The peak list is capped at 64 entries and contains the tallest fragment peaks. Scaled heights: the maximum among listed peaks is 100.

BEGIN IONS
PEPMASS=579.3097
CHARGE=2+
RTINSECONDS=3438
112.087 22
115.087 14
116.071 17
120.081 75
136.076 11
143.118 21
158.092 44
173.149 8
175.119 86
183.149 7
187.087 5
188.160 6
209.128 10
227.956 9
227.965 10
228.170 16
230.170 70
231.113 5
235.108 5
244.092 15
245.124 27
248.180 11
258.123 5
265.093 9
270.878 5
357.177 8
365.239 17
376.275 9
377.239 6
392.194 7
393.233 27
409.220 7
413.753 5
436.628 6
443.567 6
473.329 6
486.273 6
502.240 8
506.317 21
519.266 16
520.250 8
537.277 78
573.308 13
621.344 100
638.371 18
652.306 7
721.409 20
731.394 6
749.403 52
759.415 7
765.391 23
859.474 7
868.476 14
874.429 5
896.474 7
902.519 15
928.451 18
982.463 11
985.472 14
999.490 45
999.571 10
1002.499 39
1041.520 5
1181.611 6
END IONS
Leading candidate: [TMT6plex]-YLDQFSR - confident
Modifications: a TMT 6/10/11-plex tag on the N-terminus
Molecular formula: C50[13C]4H81N12[15N]O15
Calculated mass: 1156.6080 Da
Precursor error: -2.7 ppm
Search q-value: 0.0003
Protein: Fatty acid synthase (FASN1, B7Z001)
Taxon: Drosophila melanogaster
Observed mass: 1156.605 Da
Order not fixed by the main ion series: none
Identified fragments:
| m/z | ion |
|---|---|
| 112.087 | imm. R-NH3 |
| 120.081 | imm. F |
| 136.076 | imm. Y |
| 158.092 | y1-NH3 |
| 175.119 | y1 |
| 230.170 | tag ion |
| 235.108 | int(FS) |
| 244.092 | int(DQ) |
| 245.124 | y2-NH3 |
| 357.177 | int(LDQ) |
| 365.239 | a1 |
| 392.194 | y3-NH3 |
| 393.233 | b1 |
| 409.220 | y3 |
| 506.317 | b2 |
| 519.266 | y4-H2O |
| 520.250 | y4-NH3 |
| 537.277 | y4 |
| 621.344 | b3 |
| 652.306 | y5 |
| 721.409 | a4 |
| 731.394 | b4-H2O |
| 749.403 | b4 |
| 765.391 | y6 |
| 868.476 | a5 |
| 896.474 | b5 |

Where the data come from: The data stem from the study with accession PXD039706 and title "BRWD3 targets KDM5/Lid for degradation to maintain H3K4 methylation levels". Sample source (organism): Drosophila melanogaster. Experimental condition: material: embryos; time: 18-24 h after egg laying; extract: anti-HA immunoprecipitation; mixed conditions: BRWD3-HA IP and Oregon-R control IP, 3 replicates each. The proteins were cleaved with trypsin. The peptide ions were fragmented by HCD; the mass spectrometer was Orbitrap Fusion.